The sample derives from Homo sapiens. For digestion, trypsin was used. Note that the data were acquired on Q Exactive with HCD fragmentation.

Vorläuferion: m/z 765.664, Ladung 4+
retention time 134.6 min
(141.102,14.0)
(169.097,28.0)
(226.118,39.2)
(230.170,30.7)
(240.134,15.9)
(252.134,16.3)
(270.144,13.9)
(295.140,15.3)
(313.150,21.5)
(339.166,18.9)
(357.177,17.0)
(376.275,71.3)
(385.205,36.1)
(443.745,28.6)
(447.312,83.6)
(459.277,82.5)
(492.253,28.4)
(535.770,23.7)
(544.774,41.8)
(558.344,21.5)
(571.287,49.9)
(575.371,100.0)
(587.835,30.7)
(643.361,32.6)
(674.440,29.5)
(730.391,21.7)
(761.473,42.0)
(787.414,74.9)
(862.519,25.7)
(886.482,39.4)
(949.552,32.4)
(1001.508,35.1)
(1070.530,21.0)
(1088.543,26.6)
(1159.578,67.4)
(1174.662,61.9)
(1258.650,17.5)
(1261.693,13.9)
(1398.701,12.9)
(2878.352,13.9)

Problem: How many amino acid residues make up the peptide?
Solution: The peptide is 27 residues long.

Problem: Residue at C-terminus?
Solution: Residue: lysine (K).

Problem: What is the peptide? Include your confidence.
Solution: (tmt)-TQPSSGVDSAVGTLPATSPQSTSVQAK(tmt) (near certain)

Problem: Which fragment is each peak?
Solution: internal-PA-CO = 141.102 | internal-PA = 169.097 | internal-QP = 226.118 | whole tag = 230.170 | internal-PAT-H2O = 252.134 | internal-PAT = 270.144 | internal-QPS-H2O = 295.140 | internal-QPS = 313.150 | internal-PATS = 357.177 | y1 = 376.275 | y2 = 447.312 | b2 = 459.277 | y3-NH3 = 558.344 | y3 = 575.371 | y9^2 = 587.835 | b4 = 643.361 | y4 = 674.440 | b5 = 730.391 | y5 = 761.473 | b6 = 787.414 | y6 = 862.519 | b7 = 886.482 | y7 = 949.552 | b8 = 1001.508 | b9-H2O = 1070.530 | b9 = 1088.543 | b10 = 1159.578 | y9 = 1174.662 | b11 = 1258.650 | y10 = 1261.693 | b13-H2O = 1398.701

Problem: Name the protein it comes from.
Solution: Treacle protein (TCOF1, Q13428), residues 1094 to 1120.

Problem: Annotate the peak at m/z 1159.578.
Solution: m/z 1159.578 is labelled b10, which refers to the first 10 residues (TQPSSGVDSA), charge 1+.

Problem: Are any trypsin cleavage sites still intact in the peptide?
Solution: Zero missed sites.

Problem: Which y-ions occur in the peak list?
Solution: y1, y2, y3, y4, y5, y6, y7, y9 and y10.